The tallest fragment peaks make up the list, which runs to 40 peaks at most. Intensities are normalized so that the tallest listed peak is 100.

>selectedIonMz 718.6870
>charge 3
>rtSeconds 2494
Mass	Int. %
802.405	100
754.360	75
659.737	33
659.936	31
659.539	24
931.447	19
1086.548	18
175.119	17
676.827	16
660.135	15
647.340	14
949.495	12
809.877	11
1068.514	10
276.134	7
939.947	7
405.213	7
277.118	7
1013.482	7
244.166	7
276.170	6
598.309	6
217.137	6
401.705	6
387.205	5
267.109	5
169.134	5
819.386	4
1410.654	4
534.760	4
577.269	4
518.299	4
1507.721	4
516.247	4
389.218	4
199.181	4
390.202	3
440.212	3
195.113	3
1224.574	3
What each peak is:
| m/z | ion |
|---|---|
| 175.119 | y1+ +R |
| 802.405 | y8+ |
| 401.705 | y8++ |
| 931.447 | y9+ +E |
| 1068.514 | y10+ +H |
| 534.760 | y10++ |
| 1410.654 | y14+ |
| 1507.721 | y15+ +P |
| 754.360 | y15++ |
| 939.947 | y18++ +EIE |
| 1013.482 | y19++ +F |
| 276.170 | b2+ +KF |
| 405.213 | b3+ +E |
| 518.299 | b4+ +I |
| 647.340 | b5+ +E |
| 1086.548 | b10+ |
| 676.827 | b12++ +HE |
| 809.877 | y16-H2O++ |
| 387.205 | b3-H2O+ |
| 195.113 | int PP |
| 267.109 | int HE |
| 277.118 | int FE |
| 390.202 | int FEI |
| 440.212 | int PPSSA |
| 577.269 | int PPSSAH |
Suggested sequence: KFEIEPPSSAHEPGGSLSER (high)
Chemical formula: C93H144N26O33; Share of listed intensity explained: 69%; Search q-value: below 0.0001; Species: Mus musculus; Precursor neutral mass: 2153.039 Da

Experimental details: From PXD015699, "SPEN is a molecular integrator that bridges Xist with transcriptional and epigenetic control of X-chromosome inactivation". Species sampled: Mus musculus. Experimental condition: material: nuclear extract; extract: GFP-trap immunoprecipitate. The peptides result from digestion with trypsin. Setup: Q Exactive HF-X, HCD.